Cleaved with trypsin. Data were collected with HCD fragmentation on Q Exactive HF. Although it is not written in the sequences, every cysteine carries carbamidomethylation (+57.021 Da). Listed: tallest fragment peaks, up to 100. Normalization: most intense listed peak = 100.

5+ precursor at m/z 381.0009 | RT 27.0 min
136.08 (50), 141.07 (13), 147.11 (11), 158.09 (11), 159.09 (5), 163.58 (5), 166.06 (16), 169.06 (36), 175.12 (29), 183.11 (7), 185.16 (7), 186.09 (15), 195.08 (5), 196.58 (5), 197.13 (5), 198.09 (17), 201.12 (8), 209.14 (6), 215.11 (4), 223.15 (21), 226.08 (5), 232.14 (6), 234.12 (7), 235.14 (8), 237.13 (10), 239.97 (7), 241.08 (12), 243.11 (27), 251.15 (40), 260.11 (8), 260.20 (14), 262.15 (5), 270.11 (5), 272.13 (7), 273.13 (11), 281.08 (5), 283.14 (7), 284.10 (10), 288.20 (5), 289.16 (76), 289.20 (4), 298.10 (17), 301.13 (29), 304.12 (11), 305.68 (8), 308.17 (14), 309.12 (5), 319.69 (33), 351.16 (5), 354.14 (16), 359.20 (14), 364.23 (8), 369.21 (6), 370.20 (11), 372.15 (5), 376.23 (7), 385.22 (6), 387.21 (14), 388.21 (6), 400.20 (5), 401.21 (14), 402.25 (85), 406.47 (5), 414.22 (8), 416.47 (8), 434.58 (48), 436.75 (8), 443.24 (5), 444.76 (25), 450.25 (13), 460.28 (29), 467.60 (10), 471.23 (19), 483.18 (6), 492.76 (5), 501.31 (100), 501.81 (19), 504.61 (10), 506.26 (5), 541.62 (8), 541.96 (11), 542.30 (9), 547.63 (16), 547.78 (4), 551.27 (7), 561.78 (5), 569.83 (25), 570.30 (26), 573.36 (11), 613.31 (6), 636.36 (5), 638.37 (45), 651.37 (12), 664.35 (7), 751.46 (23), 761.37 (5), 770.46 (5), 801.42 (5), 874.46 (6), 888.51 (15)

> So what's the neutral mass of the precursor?
(m/z − 1.00728) × 5 = 1899.968 Da.

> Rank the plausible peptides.
EGGQEVYHLHIHVLGGR, confident

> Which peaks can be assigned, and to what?
501.31 [y5], 402.25 [y4], 289.16 [y3], 136.08 [imm. Y], 434.58 [y11^3], 638.37 [y6], 251.15 [HL internal], 169.06 [b2-H2O], 319.69 [y6^2], 301.13 [YH internal], 175.12 [y1], 243.11 [GGQ internal], 444.76 [y8^2], 569.83 [y10^2], 751.46 [y7], 223.15 [HL-CO internal], 354.14 [b4-H2O], 186.09 [GQ internal], 888.51 [y8], 651.37 [y11^2], 273.13 [YH-CO internal], 158.09 [y1-NH3], 467.60 [y12^3], 237.13 [HV internal], 364.23 [LHI internal], 414.22 [YHL internal], 551.27 [YHLH internal], 376.23 [y7^2], 272.13 [y3-NH3], 209.14 [HV-CO internal], 232.14 [y2], 388.21 [HLH internal], 385.22 [y4-NH3], 483.18 [b5-H2O], 400.20 [VYH internal], 372.15 [b4], 226.08 [b3-H2O], 215.11 [y2-NH3]

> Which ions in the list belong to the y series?
y1, y2, y3, y4, y5, y6, y7, y8, y10, y11 and y12.